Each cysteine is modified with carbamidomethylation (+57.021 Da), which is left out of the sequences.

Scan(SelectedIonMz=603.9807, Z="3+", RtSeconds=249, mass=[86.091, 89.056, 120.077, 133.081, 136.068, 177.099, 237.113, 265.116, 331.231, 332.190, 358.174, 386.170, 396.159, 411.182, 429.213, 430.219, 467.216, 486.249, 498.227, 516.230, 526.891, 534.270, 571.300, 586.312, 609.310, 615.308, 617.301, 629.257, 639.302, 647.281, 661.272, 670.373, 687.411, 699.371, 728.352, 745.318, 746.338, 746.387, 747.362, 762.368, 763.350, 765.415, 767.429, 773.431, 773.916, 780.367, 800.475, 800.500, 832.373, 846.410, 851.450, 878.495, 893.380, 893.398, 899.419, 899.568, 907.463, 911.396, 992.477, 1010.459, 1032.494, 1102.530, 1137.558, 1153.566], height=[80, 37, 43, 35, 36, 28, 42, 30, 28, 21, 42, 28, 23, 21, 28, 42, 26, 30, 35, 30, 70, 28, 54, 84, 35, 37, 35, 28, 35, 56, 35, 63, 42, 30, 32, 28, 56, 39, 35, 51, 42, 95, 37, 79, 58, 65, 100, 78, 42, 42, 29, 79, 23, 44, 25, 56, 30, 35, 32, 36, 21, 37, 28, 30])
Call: YTPPYASMVLQDLALK
Confidence: 90%
Other possibilities: none found
Monoisotopic mass: 1808.9383 Da; Error: -9.9 ppm; Share of listed intensity explained: 26%; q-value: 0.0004; Source protein: Ferrochelatase (hemH, P56107); Location: 113-128; Measured neutral mass: 1808.920 Da
Ion assignments: 265.116 is b2, 331.231 is y3, 586.312 is y11-NH3(2+), 670.373 is y6-NH3, 687.411 is y6, 762.368 is b7-H2O, 773.431 is y14(2+), 780.367 is b7, 800.500 is y7, 893.380 is b8-H2O, 899.568 is y8, 911.396 is b8, 992.477 is b9-H2O, 1010.459 is b9

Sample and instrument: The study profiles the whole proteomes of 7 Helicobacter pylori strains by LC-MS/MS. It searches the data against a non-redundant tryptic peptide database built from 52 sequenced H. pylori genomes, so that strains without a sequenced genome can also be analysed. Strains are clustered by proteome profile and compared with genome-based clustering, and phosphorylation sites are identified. Recorded for this sample: organism: Helicobacter pylori. Digestion: trypsin.